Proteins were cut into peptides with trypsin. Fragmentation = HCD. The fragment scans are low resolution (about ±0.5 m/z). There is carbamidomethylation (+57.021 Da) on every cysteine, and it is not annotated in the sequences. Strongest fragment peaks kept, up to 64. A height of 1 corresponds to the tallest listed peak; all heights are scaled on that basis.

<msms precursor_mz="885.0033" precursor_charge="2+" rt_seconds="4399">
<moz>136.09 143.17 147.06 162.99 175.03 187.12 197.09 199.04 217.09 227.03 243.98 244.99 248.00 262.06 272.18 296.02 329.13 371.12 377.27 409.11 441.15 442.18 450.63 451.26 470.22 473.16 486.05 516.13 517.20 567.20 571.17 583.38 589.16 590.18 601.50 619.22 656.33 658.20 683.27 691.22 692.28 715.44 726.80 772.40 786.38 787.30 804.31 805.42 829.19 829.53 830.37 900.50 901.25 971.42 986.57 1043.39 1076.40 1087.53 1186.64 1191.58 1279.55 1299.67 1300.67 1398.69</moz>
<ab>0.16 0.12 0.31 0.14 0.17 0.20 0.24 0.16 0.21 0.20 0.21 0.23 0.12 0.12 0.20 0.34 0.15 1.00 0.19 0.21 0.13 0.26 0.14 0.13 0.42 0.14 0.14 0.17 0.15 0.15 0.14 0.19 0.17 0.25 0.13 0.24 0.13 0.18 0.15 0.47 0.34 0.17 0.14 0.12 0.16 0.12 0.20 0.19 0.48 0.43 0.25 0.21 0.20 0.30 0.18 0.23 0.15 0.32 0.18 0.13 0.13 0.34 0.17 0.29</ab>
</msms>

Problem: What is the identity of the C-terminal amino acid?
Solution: Lysine, written K.

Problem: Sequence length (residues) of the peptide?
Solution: Peptide length = 17 residues.

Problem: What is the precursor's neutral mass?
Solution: 1767.992 Da, calculated as (m/z − 1.00728) × 2.

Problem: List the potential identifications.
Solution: [Carbamyl]-MPVVLVTSLANGNLGIK - probable

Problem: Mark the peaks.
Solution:
* 715.44 = y_7
* 786.38 = y_8
* 986.57 = y_10
* 1087.53 = y_11
* 1186.64 = y_12
* 1299.67 = y_13
* 1398.69 = y_14
* 175.03 = b_1
* 272.18 = b_2
* 371.12 = b_3
* 470.22 = b_4
* 583.38 = b_5
* 243.98 = a_2
* 442.18 = a_4
* 147.06 = y_1 or a_1
* 1300.67 = y_13 M+1

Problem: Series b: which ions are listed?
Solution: b1, b2, b3, b4 and b5.